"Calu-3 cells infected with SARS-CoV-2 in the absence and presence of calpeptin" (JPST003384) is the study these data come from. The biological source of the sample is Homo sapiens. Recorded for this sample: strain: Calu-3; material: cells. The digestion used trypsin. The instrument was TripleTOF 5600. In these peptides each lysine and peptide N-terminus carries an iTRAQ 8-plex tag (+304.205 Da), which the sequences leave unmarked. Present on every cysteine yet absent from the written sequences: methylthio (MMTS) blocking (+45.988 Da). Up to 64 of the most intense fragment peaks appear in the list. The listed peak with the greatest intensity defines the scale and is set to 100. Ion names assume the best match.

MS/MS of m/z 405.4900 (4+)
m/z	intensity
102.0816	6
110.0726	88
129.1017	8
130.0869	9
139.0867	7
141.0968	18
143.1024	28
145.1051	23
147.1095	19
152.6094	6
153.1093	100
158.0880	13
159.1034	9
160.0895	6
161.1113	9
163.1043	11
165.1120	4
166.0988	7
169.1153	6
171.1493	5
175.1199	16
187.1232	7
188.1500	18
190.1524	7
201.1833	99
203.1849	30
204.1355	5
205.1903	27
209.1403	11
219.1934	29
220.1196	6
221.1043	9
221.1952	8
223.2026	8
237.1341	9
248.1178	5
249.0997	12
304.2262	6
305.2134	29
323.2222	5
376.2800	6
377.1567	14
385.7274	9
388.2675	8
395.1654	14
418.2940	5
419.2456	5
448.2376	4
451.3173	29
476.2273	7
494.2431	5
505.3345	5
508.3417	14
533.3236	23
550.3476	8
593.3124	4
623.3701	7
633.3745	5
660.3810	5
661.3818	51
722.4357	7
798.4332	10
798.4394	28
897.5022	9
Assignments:
y1 +K: 451.3173
y2 +G: 508.3417
y3 +D: 623.3701
y4 +V: 722.4357
b2 +VE: 533.3236
b3 +Q: 661.3818
b4 +H: 798.4394
b5 +V: 897.5022
a2: 505.3345
int EQH-H2O: 377.1567
int EQH: 395.1654
imm(H): 110.0726
tag ion: 305.2134
Peptide matches:
1) VEQHVVDGK | 0.99
Modified residues: only the fixed ones
Calculated monoisotopic mass: 1617.9300 Da
Mass error: +0.6 ppm
Explained intensity: 31%
Cleavages seen: 7 of 8
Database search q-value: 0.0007
Protein match: RNA-splicing ligase RtcB homolog (RTCB, Q9Y3I0)
Residues: 358-366
Observed mass: 1617.931 Da
Stretches of unproven order: V1-E2